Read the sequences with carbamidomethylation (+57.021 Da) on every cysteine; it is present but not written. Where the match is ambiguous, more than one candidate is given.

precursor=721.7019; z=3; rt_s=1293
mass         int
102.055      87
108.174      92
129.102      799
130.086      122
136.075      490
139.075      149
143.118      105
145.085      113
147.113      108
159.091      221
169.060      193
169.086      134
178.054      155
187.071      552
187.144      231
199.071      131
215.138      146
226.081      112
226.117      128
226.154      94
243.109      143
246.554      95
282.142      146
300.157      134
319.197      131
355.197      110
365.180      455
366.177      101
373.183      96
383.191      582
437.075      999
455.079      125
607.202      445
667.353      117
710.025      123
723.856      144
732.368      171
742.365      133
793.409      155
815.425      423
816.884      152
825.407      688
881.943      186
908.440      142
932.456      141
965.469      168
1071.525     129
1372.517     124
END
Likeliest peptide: EGLTIWNQKQGN(+0.98)SCKVATK [0.98]
Modifications: deamidation on N12 | Formula: C92H151N27O31S | Calculated monoisotopic mass: 2162.0790 Da | Error: +2.2 ppm | Order not shown by the fragments: E1-G2, N7-Q10, S13-V16, A17-T18
Fragment annotation:
147.113	y1
319.197	y3
793.409	y7
908.440	y8
965.469	y9
732.368	y13++
825.407	y14++
881.943	y15++
932.456	y16++
187.071	b2
300.157	b3
129.102	y1-H2O
130.086	y1-NH3
723.856	y13-NH3++
816.884	y14-NH3++
169.060	b2-H2O
282.142	b3-H2O
383.191	b4-H2O
102.055	a1
159.091	immonium W

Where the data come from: The biological source of the sample is Homo sapiens. Recorded for this sample: material: ejaculated spermatozoa. The protein sample was treated with trypsin for digestion. Fragmentation | HCD.